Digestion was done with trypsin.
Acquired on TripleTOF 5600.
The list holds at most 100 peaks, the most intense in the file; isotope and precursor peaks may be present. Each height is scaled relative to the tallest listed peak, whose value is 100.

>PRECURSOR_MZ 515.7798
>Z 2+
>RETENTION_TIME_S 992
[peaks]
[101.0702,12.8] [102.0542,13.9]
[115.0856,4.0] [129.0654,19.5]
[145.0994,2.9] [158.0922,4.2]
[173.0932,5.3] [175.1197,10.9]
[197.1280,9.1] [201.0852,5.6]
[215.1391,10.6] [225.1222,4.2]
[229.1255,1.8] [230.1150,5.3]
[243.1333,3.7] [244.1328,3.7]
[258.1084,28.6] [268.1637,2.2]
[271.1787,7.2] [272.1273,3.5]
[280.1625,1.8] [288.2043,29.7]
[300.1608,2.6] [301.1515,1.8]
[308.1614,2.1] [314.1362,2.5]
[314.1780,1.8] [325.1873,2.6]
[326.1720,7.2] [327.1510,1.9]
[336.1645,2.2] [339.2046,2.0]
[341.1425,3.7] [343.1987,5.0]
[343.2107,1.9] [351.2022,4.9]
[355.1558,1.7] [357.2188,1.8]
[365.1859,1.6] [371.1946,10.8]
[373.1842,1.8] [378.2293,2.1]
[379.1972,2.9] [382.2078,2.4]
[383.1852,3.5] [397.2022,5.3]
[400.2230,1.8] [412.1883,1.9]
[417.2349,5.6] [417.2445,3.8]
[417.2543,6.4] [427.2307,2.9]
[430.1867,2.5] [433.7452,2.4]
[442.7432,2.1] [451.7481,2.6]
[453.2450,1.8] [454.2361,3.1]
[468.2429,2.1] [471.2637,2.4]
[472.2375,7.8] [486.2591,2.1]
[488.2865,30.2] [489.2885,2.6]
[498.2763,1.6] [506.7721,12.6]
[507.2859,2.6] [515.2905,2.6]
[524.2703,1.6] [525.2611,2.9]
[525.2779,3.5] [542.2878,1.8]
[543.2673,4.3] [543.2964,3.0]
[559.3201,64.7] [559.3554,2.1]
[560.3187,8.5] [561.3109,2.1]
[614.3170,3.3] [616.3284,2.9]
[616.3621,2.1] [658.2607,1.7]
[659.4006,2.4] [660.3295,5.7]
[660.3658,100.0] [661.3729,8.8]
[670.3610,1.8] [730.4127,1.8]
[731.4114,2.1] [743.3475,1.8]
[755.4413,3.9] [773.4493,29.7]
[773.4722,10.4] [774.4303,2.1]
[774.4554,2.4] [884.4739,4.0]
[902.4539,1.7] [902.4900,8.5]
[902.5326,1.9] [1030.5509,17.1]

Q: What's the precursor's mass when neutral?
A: Subtract 1.00728 from the m/z and multiply the result by 2: 1029.545 Da.

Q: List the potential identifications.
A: GAELTAAELR
Certainty: near certain

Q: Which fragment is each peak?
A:
y1 +R 175.1197
y2 +L 288.2043
y3 +E 417.2445
y4 +A 488.2865
y5 +A 559.3201
y5++ 280.1625
y6 +T 660.3658
y7 +L 773.4493
y8 +E 902.4900
y8++ 451.7481
b2 +GA 129.0654
b3 +E 258.1084
b4 +L 371.1946
b5 +T 472.2375
b6 +A 543.2673
b7 +A 614.3170
b8 +E 743.3475
y1-NH3 158.0922
y2-NH3 271.1787
y3-NH3 400.2230
y4-NH3 471.2637
y5-NH3 542.2878
y7-H2O 755.4413
y7-H2O++ 378.2293
y8-H2O 884.4739
y8-H2O++ 442.7432
b5-H2O 454.2361
b6-H2O 525.2611
a2 101.0702
a3 230.1150
a4 343.1987
parent-H2O++ 506.7721
parent 1030.5509
internal TA 173.0932
internal LT-H2O 197.1280
internal AE 201.0852
internal LT 215.1391
internal EL-H2O 225.1222
internal EL 243.1333
immonium E 102.0542
y4 isotope 489.2885
y5 isotope 560.3187
y6 isotope 661.3729
y7 isotope 774.4554

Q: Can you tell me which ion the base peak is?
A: The ion observed at m/z 660.3658 is y6. It represents the last 6 residues (TAAELR), charge 1+.

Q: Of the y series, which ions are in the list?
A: y1, y2, y3, y4, y5, y6, y7 and y8.

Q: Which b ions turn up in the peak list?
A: b2, b3, b4, b5, b6, b7 and b8.

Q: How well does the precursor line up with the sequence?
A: The computed m/z is 515.7800; the error is therefore -0.4 ppm.